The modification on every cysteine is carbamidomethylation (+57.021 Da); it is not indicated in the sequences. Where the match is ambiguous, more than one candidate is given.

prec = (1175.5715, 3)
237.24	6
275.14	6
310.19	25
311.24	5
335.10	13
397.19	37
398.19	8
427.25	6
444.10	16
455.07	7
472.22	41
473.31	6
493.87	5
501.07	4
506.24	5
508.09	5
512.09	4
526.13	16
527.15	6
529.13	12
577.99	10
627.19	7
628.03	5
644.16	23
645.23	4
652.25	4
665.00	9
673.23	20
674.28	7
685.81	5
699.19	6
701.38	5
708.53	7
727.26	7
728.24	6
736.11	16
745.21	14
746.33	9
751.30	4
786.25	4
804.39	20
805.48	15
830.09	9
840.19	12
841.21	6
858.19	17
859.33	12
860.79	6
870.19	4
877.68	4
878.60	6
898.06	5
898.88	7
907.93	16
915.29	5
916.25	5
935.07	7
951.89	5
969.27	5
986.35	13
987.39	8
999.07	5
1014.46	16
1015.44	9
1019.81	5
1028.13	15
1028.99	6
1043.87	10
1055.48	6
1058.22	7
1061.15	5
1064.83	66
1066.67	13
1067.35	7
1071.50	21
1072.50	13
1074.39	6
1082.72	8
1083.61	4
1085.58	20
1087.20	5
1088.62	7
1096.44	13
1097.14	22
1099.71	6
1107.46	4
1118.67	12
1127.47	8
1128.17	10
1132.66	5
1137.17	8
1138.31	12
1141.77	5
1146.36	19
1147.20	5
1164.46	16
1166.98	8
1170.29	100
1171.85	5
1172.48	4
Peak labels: 310.19 -> y(2), 397.19 -> y(3), 526.13 -> y(4), 673.23 -> y(5), 804.39 -> y(6), 1014.46 -> y(8), 1071.50 -> y(9), 736.11 -> y(12)++, 999.07 -> y(16)++, 1055.48 -> y(17)++, 1127.47 -> y(19)++, 335.10 -> b(3), 472.22 -> b(4), 529.13 -> b(5), 644.16 -> b(6), 745.21 -> b(7), 858.19 -> b(8), 915.29 -> b(9), 986.35 -> b(10), 1085.58 -> b(11), 1172.48 -> b(12), 665.00 -> b(14)++, 1028.13 -> b(20)++, 1096.44 -> b(21)++, 1146.36 -> b(22)++, 907.93 -> b(26)+++, 1118.67 -> y(30)+++ or y(19)-H2O++, 398.19 -> y(3) M+1, 473.31 -> b(4) M+1, 527.15 -> y(4) M+1, 645.23 -> b(6) M+1, 674.28 -> y(5) M+1, 746.33 -> b(7) M+1, 859.33 -> b(8) M+1, 987.39 -> b(10) M+1, 1015.44 -> y(8) M+1, 1072.50 -> y(9) M+1
Peptide: NGYHGDTIGAVSVGSIELFHHVYGPLMFESYK, probability 99%
Chemical formula: C162H234N40O47S | Theoretical neutral mass: 3523.6871 Da | Precursor error: +1.6 ppm | Explained intensity: 47% | Backbone bonds with an ion: 24 of 31 | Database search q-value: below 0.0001 | Protein match: L-Lysine--8-amino-7-oxononanoate transaminase (bioK, P53555) | Stretches of unproven order: N1-Y3, E17-H20, P25-L26, Y31-K32

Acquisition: The sample analysed here came from Bacillus subtilis subsp. subtilis NCIB 3610 = ATCC 6051 = DSM 10. Sample details: strain: NCIB 3610; material: pellicle biofilm cells; time: 32 h. Protease: trypsin. Precursor fragmentation: HCD. Low-resolution MS/MS; allow 0.5 m/z on fragment masses.